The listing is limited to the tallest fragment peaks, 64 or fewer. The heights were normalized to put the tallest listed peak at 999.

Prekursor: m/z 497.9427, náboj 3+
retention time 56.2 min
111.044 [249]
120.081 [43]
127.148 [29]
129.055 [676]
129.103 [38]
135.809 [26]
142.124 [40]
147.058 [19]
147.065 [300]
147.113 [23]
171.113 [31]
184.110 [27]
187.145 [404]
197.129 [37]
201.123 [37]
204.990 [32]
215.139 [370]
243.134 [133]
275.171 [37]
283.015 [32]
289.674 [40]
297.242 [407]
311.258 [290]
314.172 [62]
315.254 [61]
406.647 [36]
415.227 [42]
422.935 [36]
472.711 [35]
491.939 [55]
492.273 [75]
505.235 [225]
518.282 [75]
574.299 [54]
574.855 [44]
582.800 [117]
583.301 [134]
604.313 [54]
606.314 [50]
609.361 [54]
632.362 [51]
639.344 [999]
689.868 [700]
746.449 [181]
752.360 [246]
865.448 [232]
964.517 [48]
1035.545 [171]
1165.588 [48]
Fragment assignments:
y1-H2O	129.10
y1	147.11
AV internal	171.11
a2	187.15
b2-H2O	197.13
b2	215.14
LE internal	243.13
LEA internal	314.17
precursor-H2O^3	491.94
precursor-NH3^3	492.27
y9^2	518.28
y10^2	582.80
y10^2 iso1	583.30
b6-H2O	609.36
y11^2	639.34
y12^2	689.87
y6	752.36
y7	865.45
y8	964.52
y9	1035.55
Leading candidate: ITLEAVLN[Deamidated]TTC[Carbamidomethyl]KK
Confidence: confident
Modifications: deamidation on N8 and carbamidomethylation on C11
Theoretical neutral mass: 1490.8014 Da
Cleavages seen: 8 of 12
Organism: Homo sapiens
Precursor neutral mass: 1490.806 Da

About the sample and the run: Source organism: Homo sapiens. Proteolysis was carried out with trypsin. Fragmentation | HCD.